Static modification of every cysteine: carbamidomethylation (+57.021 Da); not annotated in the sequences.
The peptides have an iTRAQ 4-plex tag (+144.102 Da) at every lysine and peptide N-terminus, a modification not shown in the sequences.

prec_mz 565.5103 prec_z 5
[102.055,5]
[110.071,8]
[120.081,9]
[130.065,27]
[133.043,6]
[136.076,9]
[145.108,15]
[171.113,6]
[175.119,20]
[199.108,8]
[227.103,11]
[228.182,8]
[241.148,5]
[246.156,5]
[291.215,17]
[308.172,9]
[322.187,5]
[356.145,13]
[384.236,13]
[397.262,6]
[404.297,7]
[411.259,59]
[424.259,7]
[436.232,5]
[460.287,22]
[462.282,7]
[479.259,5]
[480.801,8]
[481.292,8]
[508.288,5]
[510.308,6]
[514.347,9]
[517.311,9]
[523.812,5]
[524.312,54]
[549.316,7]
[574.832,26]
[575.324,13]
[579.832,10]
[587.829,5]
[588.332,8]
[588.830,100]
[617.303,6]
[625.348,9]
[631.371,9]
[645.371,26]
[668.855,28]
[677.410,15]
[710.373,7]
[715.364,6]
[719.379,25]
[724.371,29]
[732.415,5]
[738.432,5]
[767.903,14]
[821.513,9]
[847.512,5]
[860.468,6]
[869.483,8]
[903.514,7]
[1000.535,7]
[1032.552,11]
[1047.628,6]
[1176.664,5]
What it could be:
* YAGLKPEELPTCESLKDTIAR, probability 0.99
Mods: only the fixed ones
Formula: C116[13C]9H207N30[15N]3O38S
Calculated mass: 2822.5214 Da
Error: -2.2 ppm
Share of listed intensity explained: 59%
Backbone bonds with an ion: 14 of 20
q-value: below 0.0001
Protein match: Phosphoglycerate mutase 2 (Pgam2, O70250)
Position in protein: 142-162
Precursor neutral mass: 2822.515 Da
Order taken from the database: A2-G3, P6-E7, C12-S14, K16-D17, T18-I19
Fragment annotation: immonium E 102.055 | immonium C(cam) 133.043 | immonium Y 136.076 | intact tag 145.108 | int(GL) 171.113 | y1 175.119 | int(PT) 199.108 | int(PE) 227.103 | y2 246.156 | b1 308.172 | int(PEE) 356.145 | b5²⁺ 411.259 | y6²⁺ 424.259 | b3 436.232 | y4 460.287 | y7²⁺ 480.801 | int(AGLK) 514.347 | b7²⁺ 524.312 | b4 549.316 | b8²⁺ 588.830 | b9²⁺ 645.371 | y10²⁺ 668.855 | y11-H2O²⁺ 710.373 | y11²⁺ 719.379 | y12²⁺ 767.903 | b5 821.513 | y6 847.512 | b8 1176.664

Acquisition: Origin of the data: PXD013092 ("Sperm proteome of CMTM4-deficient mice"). Sample: Mus musculus. Pooled sperm proteins reduced with DTT, alkylated with iodoacetamide, trypsin digested overnight, iTRAQ labelled; analysed on a Q Exactive. Experimental condition: material: sperm; itraq mix: Cmtm4 knockout and wild type. Protease: trypsin. The instrument was Q Exactive.